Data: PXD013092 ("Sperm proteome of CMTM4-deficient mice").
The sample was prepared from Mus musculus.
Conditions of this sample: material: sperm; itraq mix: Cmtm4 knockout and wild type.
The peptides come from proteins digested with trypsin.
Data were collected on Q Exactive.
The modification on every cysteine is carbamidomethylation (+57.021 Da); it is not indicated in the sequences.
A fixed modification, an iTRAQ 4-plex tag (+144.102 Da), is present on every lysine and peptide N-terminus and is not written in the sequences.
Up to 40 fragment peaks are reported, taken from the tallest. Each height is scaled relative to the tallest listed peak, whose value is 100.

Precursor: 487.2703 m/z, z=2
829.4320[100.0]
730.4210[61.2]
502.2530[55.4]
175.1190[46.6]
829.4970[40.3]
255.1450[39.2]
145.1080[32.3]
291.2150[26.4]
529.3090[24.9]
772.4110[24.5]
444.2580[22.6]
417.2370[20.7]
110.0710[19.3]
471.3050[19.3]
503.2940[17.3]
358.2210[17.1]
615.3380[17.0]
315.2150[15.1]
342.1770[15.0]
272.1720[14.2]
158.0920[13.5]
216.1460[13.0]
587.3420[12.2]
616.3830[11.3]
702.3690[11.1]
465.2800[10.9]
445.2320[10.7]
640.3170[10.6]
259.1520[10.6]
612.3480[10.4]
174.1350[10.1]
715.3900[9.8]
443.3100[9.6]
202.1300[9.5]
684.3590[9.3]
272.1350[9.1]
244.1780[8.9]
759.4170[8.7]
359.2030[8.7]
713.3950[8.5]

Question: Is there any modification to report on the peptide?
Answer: No.

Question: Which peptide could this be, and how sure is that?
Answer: GGWGISPR (confident)

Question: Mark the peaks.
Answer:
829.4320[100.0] ?
730.4210[61.2] ?
502.2530[55.4] b4
175.1190[46.6] y1
829.4970[40.3] ?
255.1450[39.2] y2-NH3
145.1080[32.3] tag ion
291.2150[26.4] ?
529.3090[24.9] y5
772.4110[24.5] y7
444.2580[22.6] ?
417.2370[20.7] a3
110.0710[19.3] ?
471.3050[19.3] ?
503.2940[17.3] ?
358.2210[17.1] ?
615.3380[17.0] b5
315.2150[15.1] ?
342.1770[15.0] y3-NH3
272.1720[14.2] y2
158.0920[13.5] y1-NH3
216.1460[13.0] ?
587.3420[12.2] a5
616.3830[11.3] ?
702.3690[11.1] b6
465.2800[10.9] ?
445.2320[10.7] b3
640.3170[10.6] ?
259.1520[10.6] b2
612.3480[10.4] ?
174.1350[10.1] a1
715.3900[9.8] y6
443.3100[9.6] ?
202.1300[9.5] b1
684.3590[9.3] b6-H2O
272.1350[9.1] ?
244.1780[8.9] ?
759.4170[8.7] ?
359.2030[8.7] y3
713.3950[8.5] ?

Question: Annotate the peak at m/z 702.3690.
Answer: m/z 702.3690 is identified as b6, representing the first 6 residues (GGWGIS), charge 1+.

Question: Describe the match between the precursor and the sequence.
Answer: From the calculated m/z, 487.2704, an error of -0.3 ppm follows.

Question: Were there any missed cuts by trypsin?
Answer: None were missed.

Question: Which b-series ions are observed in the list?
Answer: b1, b2, b3, b4, b5 and b6.